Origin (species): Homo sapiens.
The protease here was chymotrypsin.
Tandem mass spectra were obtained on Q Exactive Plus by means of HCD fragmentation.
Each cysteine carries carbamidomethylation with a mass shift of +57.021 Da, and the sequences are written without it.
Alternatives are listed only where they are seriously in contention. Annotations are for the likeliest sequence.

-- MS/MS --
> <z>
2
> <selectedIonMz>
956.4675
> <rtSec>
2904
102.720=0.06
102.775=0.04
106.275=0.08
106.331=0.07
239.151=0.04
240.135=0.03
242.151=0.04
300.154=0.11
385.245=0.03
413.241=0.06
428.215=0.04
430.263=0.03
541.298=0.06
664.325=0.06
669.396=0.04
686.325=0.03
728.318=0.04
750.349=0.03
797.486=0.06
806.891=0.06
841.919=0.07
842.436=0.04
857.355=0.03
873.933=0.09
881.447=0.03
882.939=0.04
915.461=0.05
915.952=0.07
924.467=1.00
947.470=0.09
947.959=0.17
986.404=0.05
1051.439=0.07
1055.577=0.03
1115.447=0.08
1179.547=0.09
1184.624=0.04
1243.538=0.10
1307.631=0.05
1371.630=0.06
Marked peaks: 300.154 [b3] | 385.245 [a4] | 413.241 [b4] | 428.215 [GELQ internal] | 541.298 [b5] | 664.325 [y5-CH4SO] | 669.396 [b6] | 686.325 [y10^2+] | 728.318 [y5] | 750.349 [y11^2+] | 797.486 [b7] | 806.891 [y12^2+] | 857.355 [y6] | 873.933 [b14^2+] | 924.467 [parent-CH4SO^2+] | 947.470 [parent-H2O^2+] | 947.959 [parent-NH3^2+] | 986.404 [y7] | 1055.577 [b9] | 1115.447 [y8] | 1179.547 [y9-CH4SO] | 1184.624 [b10] | 1243.538 [y9] | 1307.631 [y10-CH4SO] | 1371.630 [y10]
Proposed peptide: LGELQKKEEEMRQM(ox)F
Chance of being right: 0.60
Alternatives: LGELQKKEEEM(ox)RQMF, 0.40
Too few site-determining ions to place the modification firmly.